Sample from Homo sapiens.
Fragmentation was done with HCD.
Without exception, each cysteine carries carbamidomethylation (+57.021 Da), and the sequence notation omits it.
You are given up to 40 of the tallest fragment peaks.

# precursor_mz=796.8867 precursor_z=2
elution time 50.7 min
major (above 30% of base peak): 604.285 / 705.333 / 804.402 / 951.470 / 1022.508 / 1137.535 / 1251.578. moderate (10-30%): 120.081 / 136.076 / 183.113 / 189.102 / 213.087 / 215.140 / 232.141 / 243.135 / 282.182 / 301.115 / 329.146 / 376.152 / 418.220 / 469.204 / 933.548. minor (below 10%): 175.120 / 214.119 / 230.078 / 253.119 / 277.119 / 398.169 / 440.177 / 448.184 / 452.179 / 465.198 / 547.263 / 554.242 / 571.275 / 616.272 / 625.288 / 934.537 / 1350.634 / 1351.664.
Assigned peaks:
120.081  immonium F
175.120  y1+
214.119  int. VN
215.140  a2+
230.078  int. ND
232.141  y2+
243.135  b2+
301.115  int. NDA
329.146  int. VND
418.220  y3+
448.184  int. NDAF
547.263  y4+
554.242  b5-NH3+
571.275  b5+
604.285  y5+
625.288  b6-NH3+
705.333  y6+
804.402  y7+
951.470  y8+
1022.508  y9+
1137.535  y10+
1251.578  y11+
Best hit: [Acetyl]-LSVNDAFVTGEWGR (confidence 99%)
PTMs: acetylation on the N-terminus
Chemical formula: C71H105N19O23
Precursor mass error: -2.7 ppm
Protein: Peroxiredoxin-5, mitochondrial (PRDX5, P30044)
Location: 126-139
Species: Homo sapiens
Observed mass: 1591.759 Da
Order not shown by the fragments: L1-S2